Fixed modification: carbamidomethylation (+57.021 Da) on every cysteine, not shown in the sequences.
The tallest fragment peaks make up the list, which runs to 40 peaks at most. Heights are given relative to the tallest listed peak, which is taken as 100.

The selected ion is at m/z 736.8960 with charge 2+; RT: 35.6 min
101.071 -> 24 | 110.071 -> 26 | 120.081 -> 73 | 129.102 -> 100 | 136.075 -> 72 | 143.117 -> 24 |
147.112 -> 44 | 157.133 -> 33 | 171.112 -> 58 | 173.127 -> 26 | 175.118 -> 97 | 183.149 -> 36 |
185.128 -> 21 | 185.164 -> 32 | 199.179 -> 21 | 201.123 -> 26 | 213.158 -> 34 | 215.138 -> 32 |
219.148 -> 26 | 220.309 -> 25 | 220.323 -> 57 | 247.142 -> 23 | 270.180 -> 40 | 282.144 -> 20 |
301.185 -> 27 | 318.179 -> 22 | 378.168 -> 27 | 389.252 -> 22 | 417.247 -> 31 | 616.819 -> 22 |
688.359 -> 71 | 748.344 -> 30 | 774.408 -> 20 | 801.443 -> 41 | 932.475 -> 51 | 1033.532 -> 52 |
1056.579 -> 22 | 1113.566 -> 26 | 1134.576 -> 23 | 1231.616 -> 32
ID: AGIPTTMISVTPER
Certainty: secure
Observed mass: 1471.777 Da
Peak annotations: 101.07 -> a2+ | 175.12 -> y1+ | 688.36 -> y6+ | 801.44 -> y7+ | 932.48 -> y8+ | 1033.53 -> y9+ | 1134.58 -> y10+

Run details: Experimental condition: organism: Homo sapiens; material: ancient dental calculus; protein fraction: insoluble (GuHCl). The proteins had been digested by trypsin.